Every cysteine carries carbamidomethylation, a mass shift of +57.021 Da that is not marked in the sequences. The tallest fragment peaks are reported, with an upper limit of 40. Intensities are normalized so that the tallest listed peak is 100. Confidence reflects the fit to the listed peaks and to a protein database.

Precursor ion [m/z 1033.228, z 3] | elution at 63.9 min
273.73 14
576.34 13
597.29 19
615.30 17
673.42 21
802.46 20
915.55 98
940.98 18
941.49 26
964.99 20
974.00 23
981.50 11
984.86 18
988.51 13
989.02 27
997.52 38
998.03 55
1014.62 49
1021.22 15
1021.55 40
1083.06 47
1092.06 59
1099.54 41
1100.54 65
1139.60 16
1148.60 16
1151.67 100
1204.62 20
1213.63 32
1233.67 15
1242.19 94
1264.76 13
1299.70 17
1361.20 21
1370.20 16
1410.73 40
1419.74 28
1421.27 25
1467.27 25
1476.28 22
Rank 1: EKIEDNGNFRLFLEQIHVLENSLVLK, probability 90%
Modified residues: none
Monoisotopic mass: 3096.6608 Da
Share of listed intensity explained: 65%
Bond coverage: 11 of 25
Order taken from the database: E1-E4, N6-Q15, N21-L23
Marked peaks: 1151.67 [y10] | 915.55 [y8] | 1242.19 [y21^2] | 1092.06 [b18^2] | 1014.62 [y9] | 1083.06 [b18-H2O^2] | 1410.73 [b24-H2O^2] | 1419.74 [b24^2] | 1467.27 [b25-H2O^2] | 974.00 [b16^2] | 1476.28 [b25^2] | 673.42 [y6] | 1361.20 [b23-H2O^2] | 964.99 [b16-H2O^2] | 802.46 [y7] | 1204.62 [b20-NH3^2] | 597.29 [b5-H2O] | 615.30 [b5] | 1299.70 [y22^2] | 1370.20 [b23^2] | 1139.60 [b19-H2O^2] | 1148.60 [b19^2] | 1233.67 [y21-NH3^2] | 1264.76 [y11] | 576.34 [y10^2]

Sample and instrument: The sample material stems from Mus musculus. Recorded for this sample: genotype: humanized sickle cell disease (Townes); material: urinary exosomes. For digestion, trypsin was used. Instrument: LTQ Orbitrap, CID.